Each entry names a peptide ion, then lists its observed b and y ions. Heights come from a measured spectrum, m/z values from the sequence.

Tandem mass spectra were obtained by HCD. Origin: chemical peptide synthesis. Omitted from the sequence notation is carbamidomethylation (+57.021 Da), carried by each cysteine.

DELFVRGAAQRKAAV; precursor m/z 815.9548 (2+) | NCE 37
118.086 Th, 2 y1
189.123 Th, 6 y2
245.077 Th, 100 b2
358.161 Th, 75 b3
388.255 Th, 10 y4
505.229 Th, 16 b4
514.310 Th, 5 y10²⁺
544.357 Th, 5 y5
563.844 Th, 5 y11²⁺
604.298 Th, 4 b5
622.331 Th, 10 b11²⁺
637.378 Th, 7 y12²⁺
672.415 Th, 3 y6
686.378 Th, 23 b12²⁺
693.920 Th, 47 y13²⁺
721.897 Th, 5 b13²⁺
757.415 Th, 7 b14²⁺
758.441 Th, 100 y14²⁺
760.399 Th, 14 b6
814.489 Th, 5 y8
871.511 Th, 54 y9
888.457 Th, 9 b8
959.495 Th, 9 b9
1087.553 Th, 15 b10
1243.654 Th, 11 b11

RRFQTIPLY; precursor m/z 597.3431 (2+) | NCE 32
182.081 Th, 23 y1
294.672 Th, 6 b4²⁺
295.165 Th, 24 y2
313.210 Th, 6 b2
345.196 Th, 46 b5²⁺
392.218 Th, 100 y3
401.738 Th, 62 b6²⁺
450.264 Th, 77 b7²⁺
460.278 Th, 4 b3
505.302 Th, 4 y4
506.806 Th, 81 b8²⁺
588.336 Th, 23 b4
689.384 Th, 6 b5
802.468 Th, 42 b6
1012.605 Th, 3 b8
1037.578 Th, 4 y8

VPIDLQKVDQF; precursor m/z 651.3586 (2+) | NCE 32
166.086 Th, 48 y1
197.128 Th, 55 b2
294.145 Th, 12 y2
310.213 Th, 8 b3
409.172 Th, 5 y3
425.239 Th, 23 b4
504.790 Th, 5 b9²⁺
538.324 Th, 9 b5
553.298 Th, 3 y9²⁺
601.824 Th, 100 y10²⁺
636.335 Th, 33 y5
666.382 Th, 18 b6
764.394 Th, 22 y6
794.477 Th, 26 b7
877.478 Th, 24 y7
893.545 Th, 7 b8
992.505 Th, 77 y8
1008.572 Th, 16 b9
1105.589 Th, 32 y9
1202.642 Th, 10 y10

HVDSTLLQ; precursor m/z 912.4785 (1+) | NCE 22
237.135 Th, 5 b2
260.160 Th, 2 y2
352.162 Th, 6 b3
439.194 Th, 4 b4
540.241 Th, 9 b5
653.325 Th, 47 b6
676.351 Th, 6 y6
766.409 Th, 100 b7
775.420 Th, 2 y7

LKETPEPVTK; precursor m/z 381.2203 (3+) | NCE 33
147.113 Th, 30 y1
222.644 Th, 45 y4²⁺
242.186 Th, 11 b2
248.160 Th, 99 y2
285.168 Th, 8 b5²⁺
335.692 Th, 6 y6²⁺
347.229 Th, 27 y3
371.229 Th, 6 b3
444.282 Th, 100 y4
472.277 Th, 29 b4
514.785 Th, 2 y9²⁺
569.329 Th, 6 b5
573.324 Th, 3 y5
670.377 Th, 6 y6
698.372 Th, 2 b6

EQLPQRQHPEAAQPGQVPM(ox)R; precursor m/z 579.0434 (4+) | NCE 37
175.119 Th, 19 y1
210.107 Th, 18 y3²⁺
258.108 Th, 23 b2
259.641 Th, 3 y4²⁺
322.154 Th, 2 y2
371.193 Th, 5 b3
400.708 Th, 22 y7²⁺
419.207 Th, 100 y3
500.256 Th, 6 y9²⁺
509.265 Th, 15 b8²⁺
518.276 Th, 32 y4
557.791 Th, 5 b9²⁺
573.290 Th, 2 y15³⁺
599.299 Th, 6 b16³⁺
622.313 Th, 50 b10²⁺
646.334 Th, 23 y5
648.327 Th, 4 y17³⁺
648.822 Th, 28 y12²⁺
657.831 Th, 53 b11²⁺
693.350 Th, 79 b12²⁺
703.356 Th, 16 y6
752.405 Th, 4 b6
757.379 Th, 75 b13²⁺
800.408 Th, 12 y7
834.416 Th, 11 b15²⁺
880.464 Th, 8 b7
898.445 Th, 4 b16²⁺
999.504 Th, 12 y9
1017.522 Th, 61 b8
1243.618 Th, 3 b10
1314.655 Th, 3 b11
1385.692 Th, 3 b12
1513.751 Th, 3 b13